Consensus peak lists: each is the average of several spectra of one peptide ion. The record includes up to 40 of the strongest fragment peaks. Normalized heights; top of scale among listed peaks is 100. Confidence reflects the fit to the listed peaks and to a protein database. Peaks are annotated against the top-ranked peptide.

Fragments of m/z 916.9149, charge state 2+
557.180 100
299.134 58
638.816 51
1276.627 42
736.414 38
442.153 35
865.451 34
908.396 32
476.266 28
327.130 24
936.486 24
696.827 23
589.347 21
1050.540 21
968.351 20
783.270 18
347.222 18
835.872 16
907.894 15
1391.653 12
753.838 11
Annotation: y_3 = 347.222; y_4 = 476.266; y_5 = 589.347; y_6 = 736.414; y_7 = 865.451; y_8 = 936.486; y_9 = 1050.540; y_11 = 1276.627; y_11^2+ = 638.816; y_12 = 1391.653; y_13^2+ = 753.838; b_2 = 327.130; b_3 = 442.153; b_4 = 557.180; b_6 = 783.270; b_8 = 968.351; a_2 = 299.134; precursor-H2O^2+ = 907.894; precursor-NH3^2+ = 908.396
Candidate: YYDDPENAEFLESLK 99%
Molecular formula: C83H117N17O30
Calculated monoisotopic mass: 1831.8152 Da
Cleavages seen: 10 of 14

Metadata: Sampled organism(s): Zea mays. Fragmentation used: CID.